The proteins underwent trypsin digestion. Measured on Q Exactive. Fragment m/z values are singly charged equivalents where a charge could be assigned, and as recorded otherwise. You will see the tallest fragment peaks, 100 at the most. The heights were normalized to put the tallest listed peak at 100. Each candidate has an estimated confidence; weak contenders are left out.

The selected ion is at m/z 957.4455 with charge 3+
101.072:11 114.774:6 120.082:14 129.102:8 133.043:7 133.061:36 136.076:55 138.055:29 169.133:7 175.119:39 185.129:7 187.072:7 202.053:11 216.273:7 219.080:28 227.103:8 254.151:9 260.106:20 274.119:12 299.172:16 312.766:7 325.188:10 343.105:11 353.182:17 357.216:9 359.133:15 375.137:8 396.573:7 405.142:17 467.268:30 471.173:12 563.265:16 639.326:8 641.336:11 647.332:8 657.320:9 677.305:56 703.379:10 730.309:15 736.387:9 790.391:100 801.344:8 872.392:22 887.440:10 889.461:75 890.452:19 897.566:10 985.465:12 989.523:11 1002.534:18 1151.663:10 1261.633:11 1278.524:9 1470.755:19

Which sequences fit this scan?
AM[Oxidation]ADPEVAAIMQDSYMQLVLNEMQR
Estimated confidence: very high

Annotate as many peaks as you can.
Q immonium 101.072, Y immonium 136.076, y1+ 175.119, int(AI) 185.129, int(AD) 187.072, b2+ 219.080, int(PE) 227.103, int(MQ) 260.106, b4+ 405.142, y4+ 563.265, y5+ 677.305, b7+ 730.309, y6+ 790.391, b8+ 801.344, b9+ 872.392, y7+ 889.461, b10+ 985.465, y8+ 1002.534, y10+ 1261.633

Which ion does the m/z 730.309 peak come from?
Assignment for m/z 730.309: b7+, i.e. the first 7 residues (AMADPEV), charge 1+.

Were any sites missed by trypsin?
Missed sites: 0.